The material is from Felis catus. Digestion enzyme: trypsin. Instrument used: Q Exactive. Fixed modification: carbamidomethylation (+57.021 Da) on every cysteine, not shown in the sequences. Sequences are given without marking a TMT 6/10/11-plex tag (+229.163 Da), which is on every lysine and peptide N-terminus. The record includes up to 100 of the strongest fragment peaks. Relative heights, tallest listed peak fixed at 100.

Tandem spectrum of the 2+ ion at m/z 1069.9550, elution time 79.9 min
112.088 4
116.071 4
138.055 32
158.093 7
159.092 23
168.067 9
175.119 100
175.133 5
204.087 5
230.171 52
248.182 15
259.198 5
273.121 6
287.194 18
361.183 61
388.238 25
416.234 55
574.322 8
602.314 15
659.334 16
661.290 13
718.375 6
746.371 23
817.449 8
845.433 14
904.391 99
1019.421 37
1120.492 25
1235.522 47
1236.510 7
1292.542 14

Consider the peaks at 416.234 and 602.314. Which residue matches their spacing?
A difference of 186.080 is observed; it matches tryptophan (W), residue mass 186.079.

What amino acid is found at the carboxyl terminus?
Arginine (R)

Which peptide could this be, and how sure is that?
GEWGSVCDDGWGQDADR (confidence 99%)

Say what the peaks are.
112.088 [imm(R-NH3)], 158.093 [y1-NH3+], 159.092 [imm(W)], 175.119 [y1+], 230.171 [cleaved tag], 259.198 [a1+], 273.121 [y2-NH3+], 287.194 [b1+], 361.183 [y3+], 388.238 [a2+], 416.234 [b2+], 574.322 [a3+], 602.314 [b3+], 659.334 [b4+], 661.290 [y6+], 718.375 [a5+], 746.371 [b5+], 845.433 [b6+], 904.391 [y8+], 1019.421 [y9+], 1120.492 [b8+], 1235.522 [b9+], 1292.542 [b10+]

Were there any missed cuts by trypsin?
None were missed.

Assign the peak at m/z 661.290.
At m/z 661.290: y6+, corresponding to the last 6 residues (GQDADR), charge 1+.

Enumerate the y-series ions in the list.
y1, y3, y6, y8 and y9.

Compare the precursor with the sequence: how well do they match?
m/z calculated: 1069.9554. Resulting error: -0.4 ppm.